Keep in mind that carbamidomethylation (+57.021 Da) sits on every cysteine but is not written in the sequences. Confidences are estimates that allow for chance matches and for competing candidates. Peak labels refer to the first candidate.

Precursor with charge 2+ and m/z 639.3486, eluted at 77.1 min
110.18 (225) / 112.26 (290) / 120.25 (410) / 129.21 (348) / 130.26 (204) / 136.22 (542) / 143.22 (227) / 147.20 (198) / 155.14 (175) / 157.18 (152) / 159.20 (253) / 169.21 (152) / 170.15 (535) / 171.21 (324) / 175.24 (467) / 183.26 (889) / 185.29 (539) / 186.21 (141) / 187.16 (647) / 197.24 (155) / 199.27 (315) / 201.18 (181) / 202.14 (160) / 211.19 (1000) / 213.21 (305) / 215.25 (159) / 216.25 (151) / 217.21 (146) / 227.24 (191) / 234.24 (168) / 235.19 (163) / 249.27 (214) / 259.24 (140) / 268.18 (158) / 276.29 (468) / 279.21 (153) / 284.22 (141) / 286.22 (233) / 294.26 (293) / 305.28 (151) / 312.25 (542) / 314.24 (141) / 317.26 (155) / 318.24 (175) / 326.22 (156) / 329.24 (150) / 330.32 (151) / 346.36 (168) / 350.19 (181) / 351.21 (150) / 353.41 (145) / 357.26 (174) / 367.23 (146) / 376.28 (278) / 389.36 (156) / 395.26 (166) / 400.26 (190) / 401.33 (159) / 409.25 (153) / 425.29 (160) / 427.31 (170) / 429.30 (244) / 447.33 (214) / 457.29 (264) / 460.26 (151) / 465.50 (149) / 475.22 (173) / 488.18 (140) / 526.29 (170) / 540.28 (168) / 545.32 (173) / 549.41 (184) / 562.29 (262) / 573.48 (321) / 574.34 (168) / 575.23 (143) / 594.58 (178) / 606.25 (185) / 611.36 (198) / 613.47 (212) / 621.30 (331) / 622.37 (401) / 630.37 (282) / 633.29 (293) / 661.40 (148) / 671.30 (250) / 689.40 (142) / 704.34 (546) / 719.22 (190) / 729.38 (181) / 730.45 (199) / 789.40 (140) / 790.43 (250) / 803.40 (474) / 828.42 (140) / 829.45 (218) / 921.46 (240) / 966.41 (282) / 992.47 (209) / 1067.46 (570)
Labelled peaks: b2 211.19, a2 183.26, y10 1067.46, y7 704.34, imm Y 136.22, b3 312.25, y8 803.40, b3-18 294.26, y6 633.29, prec-18^2 630.37, y9 966.41, y4 376.28, b4-18 457.29, y5 562.29, imm W 159.20, y1 147.20, b4 475.22, y2 234.24, y6^2 317.26, y3 305.28, a3 284.22
Assignment: [Delta:H(2)C(2)]-IATYVAAWAASK (very likely)
Calculated mass: 1276.6816 Da; Precursor mass error: +0.8 ppm; Matched intensity: 31%; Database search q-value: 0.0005

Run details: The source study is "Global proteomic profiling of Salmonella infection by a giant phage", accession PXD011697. The analysed material came from Salmonella phage SPN3US. Conditions of this sample: material: cells; medium: M9CA medium with glucose. Digestion of the proteins employed trypsin. Measured on Orbitrap Fusion Lumos. MS2 resolution: low (0.5 m/z tolerance).